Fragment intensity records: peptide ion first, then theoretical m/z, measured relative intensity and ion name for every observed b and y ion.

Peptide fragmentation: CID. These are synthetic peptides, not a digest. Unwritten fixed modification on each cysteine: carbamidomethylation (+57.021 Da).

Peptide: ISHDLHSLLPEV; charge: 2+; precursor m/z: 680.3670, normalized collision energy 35
mz=344.182 height=519 id=y3
mz=453.209 height=10 id=b4
mz=457.266 height=70 id=y4
mz=508.780 height=20 id=b9++
mz=557.306 height=70 id=b10++
mz=566.293 height=20 id=b5
mz=580.309 height=90 id=y10++
mz=621.828 height=270 id=b11++
mz=623.825 height=30 id=y11++
mz=657.382 height=60 id=y6
mz=703.352 height=30 id=b6
mz=790.384 height=20 id=b7
mz=794.441 height=10 id=y7
mz=903.468 height=110 id=b8
mz=1016.552 height=999 id=b9
mz=1022.552 height=10 id=y9

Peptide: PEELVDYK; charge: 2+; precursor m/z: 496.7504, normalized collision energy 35
mz=147.113 height=10 id=y1
mz=227.103 height=130 id=b2
mz=310.176 height=999 id=y2
mz=356.145 height=90 id=b3
mz=425.203 height=60 id=y3
mz=469.229 height=120 id=b4
mz=524.271 height=70 id=y4
mz=568.298 height=70 id=b5
mz=637.356 height=100 id=y5
mz=683.325 height=969 id=b6
mz=766.398 height=340 id=y6
mz=846.388 height=20 id=b7
mz=895.441 height=110 id=y7

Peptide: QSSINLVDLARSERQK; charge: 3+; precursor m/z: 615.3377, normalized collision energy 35
mz=216.098 height=50 id=b2
mz=402.228 height=50 id=y6++
mz=431.272 height=75 id=y3
mz=437.746 height=50 id=y7++
mz=494.288 height=850 id=y8++
mz=551.802 height=550 id=y9++
mz=599.333 height=25 id=b11++
mz=601.336 height=650 id=y10++
mz=647.347 height=25 id=y5
mz=657.878 height=800 id=y11++
mz=707.370 height=100 id=b13++
mz=714.900 height=999 id=y12++
mz=771.442 height=175 id=y13++
mz=785.421 height=25 id=b14++
mz=814.958 height=900 id=y14++
mz=849.450 height=150 id=b15++
mz=857.436 height=25 id=b8
mz=858.474 height=200 id=y15++

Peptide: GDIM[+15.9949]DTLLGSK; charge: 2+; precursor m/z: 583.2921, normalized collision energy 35
mz=234.145 height=50 id=y2
mz=286.140 height=110 id=b3
mz=291.166 height=420 id=y3
mz=404.250 height=270 id=y4
mz=433.175 height=240 id=b4
mz=440.726 height=80 id=y8++
mz=497.268 height=999 id=y9++
mz=517.334 height=110 id=y5
mz=548.202 height=120 id=b5
mz=554.781 height=110 id=y10++
mz=618.382 height=180 id=y6
mz=649.250 height=60 id=b6
mz=733.409 height=649 id=y7
mz=762.334 height=140 id=b7
mz=875.418 height=380 id=b8
mz=880.444 height=619 id=y8
mz=932.439 height=60 id=b9
mz=993.529 height=30 id=y9
mz=1019.471 height=70 id=b10

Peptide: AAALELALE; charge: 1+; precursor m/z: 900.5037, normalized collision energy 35
mz=445.266 height=20 id=y4
mz=456.245 height=40 id=b5
mz=569.329 height=150 id=b6
mz=574.308 height=20 id=y5
mz=640.366 height=609 id=b7
mz=687.392 height=20 id=y6
mz=753.451 height=999 id=b8
mz=758.429 height=20 id=y7
mz=829.467 height=10 id=y8